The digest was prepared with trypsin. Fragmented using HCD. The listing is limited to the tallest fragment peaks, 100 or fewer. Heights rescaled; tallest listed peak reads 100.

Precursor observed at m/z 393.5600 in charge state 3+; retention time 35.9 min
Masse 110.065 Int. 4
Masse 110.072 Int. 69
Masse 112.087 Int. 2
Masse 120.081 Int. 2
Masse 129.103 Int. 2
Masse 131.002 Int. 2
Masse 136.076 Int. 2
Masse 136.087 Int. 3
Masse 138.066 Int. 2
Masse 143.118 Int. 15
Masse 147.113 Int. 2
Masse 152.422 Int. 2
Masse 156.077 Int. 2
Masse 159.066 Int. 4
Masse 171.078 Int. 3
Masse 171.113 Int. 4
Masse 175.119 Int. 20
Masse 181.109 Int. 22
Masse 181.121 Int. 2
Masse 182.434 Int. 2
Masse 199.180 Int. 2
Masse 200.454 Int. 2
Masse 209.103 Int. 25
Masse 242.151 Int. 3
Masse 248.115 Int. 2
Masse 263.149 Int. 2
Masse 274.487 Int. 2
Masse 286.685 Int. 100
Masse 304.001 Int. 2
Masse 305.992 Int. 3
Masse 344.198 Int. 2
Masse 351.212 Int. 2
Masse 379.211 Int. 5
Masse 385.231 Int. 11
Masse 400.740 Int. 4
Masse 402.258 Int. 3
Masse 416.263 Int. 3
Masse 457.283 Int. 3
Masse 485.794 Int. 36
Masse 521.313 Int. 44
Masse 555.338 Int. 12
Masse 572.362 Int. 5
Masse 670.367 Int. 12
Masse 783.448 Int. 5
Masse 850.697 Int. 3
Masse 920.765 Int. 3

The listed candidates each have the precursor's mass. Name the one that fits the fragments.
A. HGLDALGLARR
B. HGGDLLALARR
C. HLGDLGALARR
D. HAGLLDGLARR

Option D. Number of matched b and y ions: 5 for A, 3 for B, 3 for C and 11 for D.

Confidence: highly likely, 90%
Peak labels:
110.072 H immonium
112.087 R-NH3 immonium
143.118 internal GL-CO
171.113 internal GL
175.119 y1
181.109 a2
209.103 b2
242.151 internal AGL
248.115 b3-H2O
286.685 y5^2+
344.198 y6^2+
351.212 a4
379.211 b4
385.231 y3-NH3
400.740 y7^2+
402.258 y3
457.283 y8^2+
485.794 y9^2+
521.313 y10^2+
555.338 y5-NH3
572.362 y5
670.367 y6-NH3
783.448 y7-NH3